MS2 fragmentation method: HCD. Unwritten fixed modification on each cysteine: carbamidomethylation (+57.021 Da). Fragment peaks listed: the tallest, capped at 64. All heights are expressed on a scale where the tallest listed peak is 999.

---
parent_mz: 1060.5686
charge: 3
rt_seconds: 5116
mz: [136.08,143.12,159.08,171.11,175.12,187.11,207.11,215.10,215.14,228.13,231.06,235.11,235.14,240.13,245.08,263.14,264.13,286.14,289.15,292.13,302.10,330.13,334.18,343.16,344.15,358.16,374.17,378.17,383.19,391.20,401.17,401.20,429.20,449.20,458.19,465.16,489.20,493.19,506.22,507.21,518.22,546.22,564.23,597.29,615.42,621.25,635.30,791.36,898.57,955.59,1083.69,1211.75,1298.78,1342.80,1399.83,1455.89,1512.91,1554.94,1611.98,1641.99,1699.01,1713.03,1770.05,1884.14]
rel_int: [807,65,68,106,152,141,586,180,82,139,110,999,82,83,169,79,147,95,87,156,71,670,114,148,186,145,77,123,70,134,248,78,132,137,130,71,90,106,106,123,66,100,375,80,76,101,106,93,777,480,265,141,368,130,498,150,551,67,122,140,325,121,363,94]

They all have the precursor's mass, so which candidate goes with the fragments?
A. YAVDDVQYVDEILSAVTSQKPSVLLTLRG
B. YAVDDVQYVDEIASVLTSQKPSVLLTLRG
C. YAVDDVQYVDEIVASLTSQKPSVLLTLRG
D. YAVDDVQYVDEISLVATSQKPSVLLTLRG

Pick B, YAVDDVQYVDEIASVLTSQKPSVLLTLRG. The number of matched b and y ions is 11 for A, 14 for B, 12 for C and 11 for D.

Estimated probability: 0.99
Peak identities:
136.08	imm Y
143.12	internal AV-CO
159.08	internal AS
171.11	internal AV
187.11	internal SV
207.11	a2+
215.10	internal VD
215.14	internal LT
228.13	internal VQ
231.06	internal DD
235.11	b2+
235.14	internal YV-CO
245.08	internal DE
263.14	internal YV
264.13	internal QY-CO
286.14	internal AVD
292.13	internal QY
330.13	internal VDD
334.18	b3+
343.16	internal DVQ
344.15	internal VDE
358.16	internal DEI
378.17	internal YVD
391.20	internal VQY
401.17	internal AVDD
401.20	internal EIAS
429.20	internal VDDV
449.20	b4+
458.19	internal DDVQ
506.22	internal DVQY
507.21	internal YVDE
546.22	b5-H2O+
564.23	b5+
791.36	b7+
955.59	y9+
1083.69	y10+
1211.75	y11+
1298.78	y12+
1399.83	y13+
1512.91	y14+
1611.98	y15+
1699.01	y16+
1770.05	y17+